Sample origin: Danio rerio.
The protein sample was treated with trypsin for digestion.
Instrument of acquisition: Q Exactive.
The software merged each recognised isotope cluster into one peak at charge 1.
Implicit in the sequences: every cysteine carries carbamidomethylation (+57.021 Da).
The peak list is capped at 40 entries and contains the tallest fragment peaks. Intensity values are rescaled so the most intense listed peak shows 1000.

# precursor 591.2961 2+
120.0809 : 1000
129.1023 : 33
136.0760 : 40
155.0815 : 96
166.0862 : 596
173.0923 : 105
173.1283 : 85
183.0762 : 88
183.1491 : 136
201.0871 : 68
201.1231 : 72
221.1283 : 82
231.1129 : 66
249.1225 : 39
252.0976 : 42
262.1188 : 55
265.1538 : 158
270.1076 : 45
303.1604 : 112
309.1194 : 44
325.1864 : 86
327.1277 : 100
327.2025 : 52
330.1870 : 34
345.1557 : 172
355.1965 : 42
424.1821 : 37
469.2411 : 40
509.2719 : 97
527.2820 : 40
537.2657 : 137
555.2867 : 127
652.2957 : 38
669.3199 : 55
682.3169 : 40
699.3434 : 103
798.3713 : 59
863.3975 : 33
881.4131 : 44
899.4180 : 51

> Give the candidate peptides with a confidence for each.
EASGPINFTVF
Probability: 0.99

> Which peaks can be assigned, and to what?
120.08 F immonium
166.09 y1
265.15 y2
537.27 b6-H2O
173.09 a2
327.13 b4-H2O
155.08 internal GP
183.08 b2-H2O
325.19 internal PIN
173.13 internal TV-CO
221.13 internal FT-CO
201.12 internal TV
201.09 b2
231.11 internal FT-H2O
798.37 b8-H2O
669.32 b7
262.12 internal NF
899.42 b9-H2O
270.11 b3-H2O
355.20 internal SGPI
249.12 internal FT
652.30 b7-NH3
424.18 b5-H2O